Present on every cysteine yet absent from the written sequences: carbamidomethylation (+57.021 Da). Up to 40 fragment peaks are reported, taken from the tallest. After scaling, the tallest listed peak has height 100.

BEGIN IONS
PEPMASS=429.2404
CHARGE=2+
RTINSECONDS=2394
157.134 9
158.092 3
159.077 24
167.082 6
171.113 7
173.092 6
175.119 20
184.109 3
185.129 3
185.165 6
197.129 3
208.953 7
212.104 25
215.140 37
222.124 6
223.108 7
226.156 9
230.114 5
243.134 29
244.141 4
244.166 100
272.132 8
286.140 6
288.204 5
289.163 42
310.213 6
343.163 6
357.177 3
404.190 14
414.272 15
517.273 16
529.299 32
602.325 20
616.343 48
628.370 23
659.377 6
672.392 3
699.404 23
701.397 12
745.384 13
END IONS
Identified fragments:
244.17,y2 +PK
414.27,y4 +GL
529.30,y5 +D
628.37,y6 +V
699.40,y7 +A
159.08,b2 +GT
230.11,b3 +A
226.16,y2-H2O
212.10,b3-H2O
286.14,internal AVD
343.16,internal AVDG
Leading candidate: GTAVDGLPK
Match confidence: 99%
Next best: none found
Monoisotopic mass: 856.4654 Da
Precursor error: +0.9 ppm
Bonds covered: 5 of 8
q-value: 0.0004
Observed mass: 856.466 Da

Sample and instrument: Sample conditions: organism: Thalassiosira pseudonana; strain: CCMP1335; material: whole cells; treatment: cobalt added (no zinc); time: log phase; medium: EDTA-buffered trace metal seawater medium. Peptides were produced with trypsin as the protease. Instrument for these spectra: Q Exactive.